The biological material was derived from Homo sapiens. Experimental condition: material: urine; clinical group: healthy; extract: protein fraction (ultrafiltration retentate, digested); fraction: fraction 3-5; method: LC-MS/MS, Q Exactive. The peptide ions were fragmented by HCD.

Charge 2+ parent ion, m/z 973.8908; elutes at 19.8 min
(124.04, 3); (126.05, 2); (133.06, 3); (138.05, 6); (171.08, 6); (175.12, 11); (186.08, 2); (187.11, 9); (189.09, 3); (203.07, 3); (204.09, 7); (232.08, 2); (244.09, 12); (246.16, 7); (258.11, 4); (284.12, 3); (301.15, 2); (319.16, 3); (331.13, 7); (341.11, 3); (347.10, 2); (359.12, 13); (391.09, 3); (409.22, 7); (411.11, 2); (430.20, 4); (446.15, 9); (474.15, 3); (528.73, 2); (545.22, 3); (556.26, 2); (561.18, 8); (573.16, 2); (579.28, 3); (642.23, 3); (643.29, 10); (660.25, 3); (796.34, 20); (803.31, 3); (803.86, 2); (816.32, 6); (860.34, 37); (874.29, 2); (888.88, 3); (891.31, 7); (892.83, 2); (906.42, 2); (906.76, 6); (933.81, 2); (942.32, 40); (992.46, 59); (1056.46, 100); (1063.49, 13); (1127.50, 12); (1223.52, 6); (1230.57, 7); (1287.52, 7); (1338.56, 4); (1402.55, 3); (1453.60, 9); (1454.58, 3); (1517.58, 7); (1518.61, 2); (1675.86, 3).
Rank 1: VSDQDDC(cam)APVGC(cam)SM(ox)YAR (near certain, 99%)
Mods: carbamidomethylation on C7, carbamidomethylation on C12 and oxidation on M14 | Chemical formula: C76H119N23O31S3 | Theoretical neutral mass: 1945.7604 Da | Protein's organism: Homo sapiens | Observed mass: 1945.767 Da
Labelled peaks: [(175.12, "y1"), (187.11, "b2"), (203.07, "internal SD"), (232.08, "internal C(cam)A"), (244.09, "internal DQ"), (246.16, "y2"), (284.12, "b3-H2O"), (331.13, "internal SDQ"), (347.10, "internal DC(cam)A"), (359.12, "internal DQD"), (391.09, "internal DDC(cam)"), (409.22, "y3"), (430.20, "b4"), (446.15, "internal SDQD"), (474.15, "internal DQDD"), (528.73, "y9 2+"), (545.22, "b5"), (556.26, "y4"), (642.23, "b6-H2O"), (643.29, "y5"), (660.25, "b6"), (796.34, "y7-CH4SO"), (803.31, "y6"), (860.34, "y7"), (874.29, "b8-NH3"), (891.31, "b8"), (992.46, "y9-CH4SO"), (1056.46, "y9"), (1127.50, "y10"), (1223.52, "y11-CH4SO"), (1287.52, "y11"), (1338.56, "y12-CH4SO"), (1402.55, "y12"), (1517.58, "y13")]